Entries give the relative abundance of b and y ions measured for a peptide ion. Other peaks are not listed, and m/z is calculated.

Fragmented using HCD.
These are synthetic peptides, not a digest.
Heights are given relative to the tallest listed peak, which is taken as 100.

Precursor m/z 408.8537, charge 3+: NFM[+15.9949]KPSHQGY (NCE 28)
-----
#1 182.08 <61%> "y1"
#2 239.10 <22%> "y2"
#3 262.12 <7%> "b2"
#4 344.66 <6%> "y6(2+)"
#5 361.17 <5%> "b6(2+)"
#6 367.16 <19%> "y3"
#7 408.70 <33%> "y7(2+)"
#8 429.70 <10%> "b7(2+)"
#9 482.22 <85%> "y8(2+)"
#10 493.73 <5%> "b8(2+)"
#11 504.22 <13%> "y4"
#12 522.24 <4%> "b9(2+)"
#13 555.76 <53%> "y9(2+)"
#14 591.25 <13%> "y5"
#15 688.30 <100%> "y6"
#16 816.40 <17%> "y7"
-----

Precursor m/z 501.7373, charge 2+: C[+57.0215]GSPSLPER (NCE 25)
-----
#1 175.12 <4%> "y1"
#2 218.06 <24%> "b2"
#3 305.09 <67%> "b3"
#4 349.70 <27%> "y6(2+)"
#5 393.21 <8%> "y7(2+)"
#6 401.21 <32%> "y3"
#7 514.30 <6%> "y4"
#8 601.33 <11%> "y5"
#9 602.26 <4%> "b6"
#10 698.38 <100%> "y6"
#11 785.42 <23%> "y7"
#12 842.44 <7%> "y8"
-----

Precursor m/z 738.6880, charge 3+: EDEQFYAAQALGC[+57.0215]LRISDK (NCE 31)
-----
#1 147.11 <23%> "y1"
#2 245.08 <29%> "b2"
#3 262.14 <8%> "y2"
#4 349.17 <11%> "y3"
#5 374.12 <12%> "b3"
#6 462.26 <7%> "y4"
#7 474.75 <13%> "y8(2+)"
#8 502.18 <8%> "b4"
#9 531.29 <8%> "y9(2+)"
#10 566.81 <14%> "y10(2+)"
#11 618.36 <9%> "y5"
#12 630.84 <19%> "y11(2+)"
#13 666.36 <54%> "y12(2+)"
#14 701.88 <82%> "y13(2+)"
#15 731.44 <5%> "y6"
#16 783.41 <100%> "y14(2+)"
#17 856.94 <62%> "y15(2+)"
#18 891.47 <9%> "y7"
#19 920.97 <15%> "y16(2+)"
#20 948.49 <61%> "y8"
#21 985.49 <9%> "y17(2+)"
#22 1061.58 <32%> "y9"
#23 1132.61 <33%> "y10"
#24 1260.67 <13%> "y11"
#25 1331.71 <11%> "y12"
#26 1402.75 <4%> "y13"
#27 1565.81 <3%> "y14"
-----

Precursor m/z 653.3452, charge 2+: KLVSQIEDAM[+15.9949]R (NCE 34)
-----
#1 175.12 <38%> "y1"
#2 242.19 <50%> "b2"
#3 322.15 <3%> "y2"
#4 341.25 <68%> "b3"
#5 393.19 <53%> "y3"
#6 508.22 <21%> "y4"
#7 556.35 <12%> "b5"
#8 637.26 <41%> "y5"
#9 669.43 <12%> "b6"
#10 750.35 <50%> "y6"
#11 798.47 <3%> "b7"
#12 878.40 <24%> "y7"
#13 913.50 <12%> "b8"
#14 965.44 <100%> "y8"
#15 984.54 <3%> "b9"
#16 1064.50 <74%> "y9"
#17 1177.59 <26%> "y10"
-----

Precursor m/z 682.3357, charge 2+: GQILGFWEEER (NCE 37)
-----
#1 175.12 <16%> "y1"
#2 186.09 <100%> "b2"
#3 299.17 <21%> "b3"
#4 304.16 <14%> "y2"
#5 433.20 <8%> "y3"
#6 562.25 <7%> "y4"
#7 748.33 <17%> "y5"
#8 895.39 <13%> "y6"
#9 952.42 <75%> "y7"
#10 1065.50 <51%> "y8"
#11 1178.58 <18%> "y9"
-----

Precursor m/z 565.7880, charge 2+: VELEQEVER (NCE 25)
-----
#1 175.12 <6%> "y1"
#2 229.12 <100%> "b2"
#3 304.16 <10%> "y2"
#4 330.67 <3%> "y5(2+)"
#5 342.20 <16%> "b3"
#6 395.19 <2%> "y6(2+)"
#7 403.23 <10%> "y3"
#8 451.73 <31%> "y7(2+)"
#9 471.24 <7%> "b4"
#10 516.25 <6%> "y8(2+)"
#11 532.27 <16%> "y4"
#12 599.30 <3%> "b5"
#13 660.33 <38%> "y5"
#14 728.35 <2%> "b6"
#15 789.37 <41%> "y6"
#16 827.41 <1%> "b7"
#17 902.46 <89%> "y7"
#18 1031.50 <12%> "y8"
-----

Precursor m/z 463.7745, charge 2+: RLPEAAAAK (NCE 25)
-----
#1 147.11 <80%> "y1"
#2 218.15 <34%> "y2"
#3 289.19 <14%> "y3"
#4 319.68 <14%> "b6(2+)"
#5 355.20 <19%> "b7(2+)"
#6 390.72 <6%> "b8(2+)"
#7 431.26 <17%> "y5"
#8 496.29 <13%> "b4"
#9 567.32 <10%> "b5"
#10 638.36 <43%> "b6"
#11 657.36 <9%> "y7"
#12 709.40 <76%> "b7"
#13 770.44 <6%> "y8"
#14 780.44 <100%> "b8"
-----

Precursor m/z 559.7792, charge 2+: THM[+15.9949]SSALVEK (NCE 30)
-----
#1 147.11 <49%> "y1"
#2 239.11 <100%> "b2"
#3 276.16 <27%> "y2"
#4 375.22 <17%> "y3"
#5 386.15 <14%> "b3"
#6 509.26 <55%> "y9(2+)"
#7 631.25 <9%> "b6"
#8 646.38 <4%> "y6"
#9 733.41 <32%> "y7"
#10 744.33 <21%> "b7"
#11 843.40 <22%> "b8"
#12 880.44 <75%> "y8"
#13 972.45 <13%> "b9"
-----

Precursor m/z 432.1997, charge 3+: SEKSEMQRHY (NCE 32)
-----
#1 182.08 <48%> "y1"
#2 217.08 <69%> "b2"
#3 319.14 <42%> "y2"
#4 432.20 <82%> "y6(2+)"
#5 475.24 <59%> "y3"
#6 475.71 <96%> "y7(2+)"
#7 539.76 <100%> "y8(2+)"
#8 557.26 <29%> "b9(2+)"
#9 603.30 <52%> "y4"
#10 604.28 <44%> "y9(2+)"
#11 734.34 <53%> "y5"
#12 863.38 <44%> "y6"
#13 950.41 <100%> "y7"
-----

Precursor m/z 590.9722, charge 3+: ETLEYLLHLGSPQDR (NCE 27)
-----
#1 175.12 <6%> "y1"
#2 231.10 <10%> "b2"
#3 258.13 <5%> "y4(2+)"
#4 344.18 <3%> "b3"
#5 455.23 <46%> "y8(2+)"
#6 511.77 <23%> "y9(2+)"
#7 515.26 <12%> "y4"
#8 568.31 <39%> "y10(2+)"
#9 602.29 <8%> "y5"
#10 649.85 <100%> "y11(2+)"
#11 659.31 <36%> "y6"
#12 714.37 <69%> "y12(2+)"
#13 770.91 <38%> "y13(2+)"
#14 772.39 <23%> "y7"
#15 821.43 <3%> "y14(2+)"
#16 909.45 <14%> "y8"
#17 1022.54 <4%> "y9"
-----

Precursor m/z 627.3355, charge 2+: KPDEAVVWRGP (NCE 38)
-----
#1 116.07 <21%> "y1"
#2 173.09 <14%> "y2"
#3 226.15 <26%> "b2"
#4 329.19 <14%> "y3"
#5 341.18 <8%> "b3"
#6 470.22 <4%> "b4"
#7 515.27 <36%> "y4"
#8 541.26 <3%> "b5"
#9 563.29 <7%> "y10(2+)"
#10 614.34 <50%> "y5"
#11 640.33 <6%> "b6"
#12 713.41 <44%> "y6"
#13 739.40 <5%> "b7"
#14 784.45 <52%> "y7"
#15 913.49 <66%> "y8"
#16 925.48 <3%> "b8"
#17 1028.52 <72%> "y9"
#18 1125.57 <100%> "y10"
-----